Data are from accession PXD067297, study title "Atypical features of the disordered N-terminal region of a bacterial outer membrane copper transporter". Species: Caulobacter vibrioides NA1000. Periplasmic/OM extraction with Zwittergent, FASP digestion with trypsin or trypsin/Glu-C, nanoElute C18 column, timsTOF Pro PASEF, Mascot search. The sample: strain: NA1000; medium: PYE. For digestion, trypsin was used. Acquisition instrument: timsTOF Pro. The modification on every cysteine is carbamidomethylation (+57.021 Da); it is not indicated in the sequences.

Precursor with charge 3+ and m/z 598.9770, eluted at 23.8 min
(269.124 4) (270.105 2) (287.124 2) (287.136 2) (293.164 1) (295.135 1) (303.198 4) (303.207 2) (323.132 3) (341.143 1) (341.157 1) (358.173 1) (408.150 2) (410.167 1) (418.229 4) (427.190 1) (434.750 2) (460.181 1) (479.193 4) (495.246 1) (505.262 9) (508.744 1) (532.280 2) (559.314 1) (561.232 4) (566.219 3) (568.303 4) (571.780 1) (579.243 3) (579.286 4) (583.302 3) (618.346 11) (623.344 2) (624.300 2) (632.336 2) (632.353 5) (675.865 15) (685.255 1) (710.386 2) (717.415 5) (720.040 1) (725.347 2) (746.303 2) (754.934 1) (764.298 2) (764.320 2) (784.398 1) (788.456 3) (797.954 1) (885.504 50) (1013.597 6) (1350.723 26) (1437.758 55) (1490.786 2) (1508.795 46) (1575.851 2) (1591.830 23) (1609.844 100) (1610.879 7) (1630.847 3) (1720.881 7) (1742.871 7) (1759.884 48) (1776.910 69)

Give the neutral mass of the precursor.
From (m/z − 1.00728) × 3 we get 1793.909 Da.

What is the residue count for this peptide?
18 residues in total.

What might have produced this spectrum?
GQTASSSYKPAVLSN[Deamidated]GVK, very high, 98%

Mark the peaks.
303.207 [y3], 418.229 [y4], 505.262 [y5], 618.346 [y6], 717.415 [y7], 788.456 [y8], 885.504 [y9], 1013.597 [y10], 632.353 [y12 2+], 1350.723 [y13], 675.865 [y13 2+], 1437.758 [y14], 1508.795 [y15], 1609.844 [y16], 287.136 [b3], 358.173 [b4], 623.344 [y12-H2O 2+], 710.386 [y14-H2O 2+], 1490.786 [y15-H2O], 1591.830 [y16-H2O], 1720.881 [y17-NH3], 269.124 [b3-H2O], 270.105 [b3-NH3], 341.143 [b4-NH3], 427.190 [b5-H2O], 764.320 [b8-H2O]

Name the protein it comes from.
Elongation factor P (efp, B8H1A0), residues 143 to 160.

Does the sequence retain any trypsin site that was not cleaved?
It has none.